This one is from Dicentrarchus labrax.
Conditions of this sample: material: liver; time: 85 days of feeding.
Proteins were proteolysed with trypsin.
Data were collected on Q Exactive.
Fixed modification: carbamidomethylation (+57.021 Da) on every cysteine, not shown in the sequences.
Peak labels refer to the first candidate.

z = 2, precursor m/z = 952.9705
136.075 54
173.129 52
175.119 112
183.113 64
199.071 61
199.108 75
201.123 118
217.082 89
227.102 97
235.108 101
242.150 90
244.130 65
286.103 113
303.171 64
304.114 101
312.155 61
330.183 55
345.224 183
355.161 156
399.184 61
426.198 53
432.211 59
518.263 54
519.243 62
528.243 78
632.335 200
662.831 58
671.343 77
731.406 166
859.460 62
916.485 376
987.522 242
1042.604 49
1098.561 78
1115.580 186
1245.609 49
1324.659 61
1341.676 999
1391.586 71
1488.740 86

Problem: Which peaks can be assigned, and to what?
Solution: [(175.119, "y1"), (345.224, "y3"), (632.335, "y6"), (731.406, "y7"), (859.460, "y8"), (916.485, "y9"), (987.522, "y10"), (1115.580, "y11"), (1341.676, "y13"), (671.343, "y13(2+)"), (1488.740, "y14"), (201.123, "b2"), (1098.561, "y11-17"), (1324.659, "y13-17"), (662.831, "y13-17(2+)"), (183.113, "b2-18"), (312.155, "b3-18"), (399.184, "b4-18"), (173.129, "a2"), (199.071, "internal SE-18"), (199.108, "internal PE-28"), (217.082, "internal SE"), (227.102, "internal PE"), (235.108, "internal SF"), (286.103, "internal SES-18"), (304.114, "internal SES"), (355.161, "internal PEQ"), (426.198, "internal PEQA")]

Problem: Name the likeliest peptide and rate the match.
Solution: LSESFPEQAGQVTADVAR
Conf.: secure, 99%
Runners-up: none

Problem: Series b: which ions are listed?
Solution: b2.

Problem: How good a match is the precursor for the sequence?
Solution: The expected m/z is 952.9711, making the error -0.6 ppm.